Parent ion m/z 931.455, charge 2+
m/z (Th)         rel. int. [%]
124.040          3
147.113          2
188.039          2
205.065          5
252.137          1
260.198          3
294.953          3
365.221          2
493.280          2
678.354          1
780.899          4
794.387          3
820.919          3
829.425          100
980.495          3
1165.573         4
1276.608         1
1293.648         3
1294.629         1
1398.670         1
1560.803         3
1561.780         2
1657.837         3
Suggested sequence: GM[+15.9949]PPGLQGQSVSSGSSEIK
Conf.: 0.90
Other contenders: none
Chemical formula: C76H128N22O30S; Calculated mass: 1860.8887 Da; Intensity explained: 91%; Bonds covered: 8 of 18; Order not fixed by the main ion series: G1-M2, P4-L6, G8-Q9, S10-V11, S12-E17
Annotated peaks:
m/z 147.113: y1
m/z 260.198: y2
m/z 794.387: y8
m/z 980.495: y10
m/z 1165.573: y12
m/z 1293.648: y13
m/z 1560.803: y16
m/z 780.899: y16++
m/z 1657.837: y17
m/z 829.425: y17++
m/z 205.065: b2
m/z 1276.608: y13-NH3
m/z 820.919: y17-NH3++
m/z 252.137: internal PPG
m/z 365.221: internal PPGL
m/z 493.280: internal PPGLQ

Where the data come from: Sample from Homo sapiens. Enzyme used for proteolysis: trypsin. The experiment used HCD for fragmentation.